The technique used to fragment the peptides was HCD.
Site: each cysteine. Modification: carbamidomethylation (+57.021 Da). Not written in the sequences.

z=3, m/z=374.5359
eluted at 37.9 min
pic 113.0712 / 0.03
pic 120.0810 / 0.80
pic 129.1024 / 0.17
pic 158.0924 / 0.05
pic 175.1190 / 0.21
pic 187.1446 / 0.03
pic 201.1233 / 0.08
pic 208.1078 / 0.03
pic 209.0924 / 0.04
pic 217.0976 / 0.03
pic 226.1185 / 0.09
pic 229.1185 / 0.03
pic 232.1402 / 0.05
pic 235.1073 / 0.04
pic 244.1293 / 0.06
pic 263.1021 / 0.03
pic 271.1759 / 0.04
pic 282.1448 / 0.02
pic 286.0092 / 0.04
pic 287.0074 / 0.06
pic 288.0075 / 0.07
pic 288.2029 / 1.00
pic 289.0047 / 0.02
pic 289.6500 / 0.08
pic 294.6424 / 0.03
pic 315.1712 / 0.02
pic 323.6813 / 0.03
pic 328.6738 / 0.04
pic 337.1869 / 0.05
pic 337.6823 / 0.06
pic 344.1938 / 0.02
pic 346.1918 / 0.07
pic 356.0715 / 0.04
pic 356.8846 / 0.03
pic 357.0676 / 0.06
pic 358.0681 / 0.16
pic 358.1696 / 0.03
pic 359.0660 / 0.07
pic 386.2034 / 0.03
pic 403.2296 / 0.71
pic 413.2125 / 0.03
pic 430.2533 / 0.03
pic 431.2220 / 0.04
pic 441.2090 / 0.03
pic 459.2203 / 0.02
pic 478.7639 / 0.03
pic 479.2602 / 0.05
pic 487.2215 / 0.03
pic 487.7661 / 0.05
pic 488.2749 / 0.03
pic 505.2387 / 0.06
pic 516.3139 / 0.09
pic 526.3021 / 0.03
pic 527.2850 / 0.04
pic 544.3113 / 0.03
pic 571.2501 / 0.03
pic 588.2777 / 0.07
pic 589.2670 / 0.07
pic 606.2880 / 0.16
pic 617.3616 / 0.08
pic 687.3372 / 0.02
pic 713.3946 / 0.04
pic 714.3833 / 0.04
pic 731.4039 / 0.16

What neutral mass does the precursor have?
The expression (m/z − 1.00728) × 3 evaluates to 1120.586 Da.

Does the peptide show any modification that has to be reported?
Modifications to report: none.

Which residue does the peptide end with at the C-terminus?
Arginine (R).

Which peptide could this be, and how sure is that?
FDKNTLDLR
Confidence in the match: 99%

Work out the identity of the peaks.
120.08 is imm(F); 158.09 is y1-NH3; 175.12 is y1; 201.12 is int LD-CO; 229.12 is int LD; 235.11 is a2; 244.13 is int DK; 263.10 is b2; 271.18 is y2-NH3; 288.20 is y2; 294.64 is b5-H2O++; 344.19 is int KNT; 358.17 is int DKN; 386.20 is y3-NH3; 403.23 is y3; 430.25 is y7++; 459.22 is int DKNT; 478.76 is y8-H2O++; 487.77 is y8++; 505.24 is b4; 516.31 is y4; 588.28 is b5-H2O; 589.27 is b5-NH3; 606.29 is b5; 617.36 is y5; 713.39 is y6-H2O; 714.38 is y6-NH3; 731.40 is y6

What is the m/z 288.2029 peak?
Identity of m/z 288.2029: y2 - the last 2 residues (LR), charge 1+.

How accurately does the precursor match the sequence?
Since the calculated m/z is 374.5365, the error works out to -1.6 ppm.

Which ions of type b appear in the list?
b2, b4 and b5.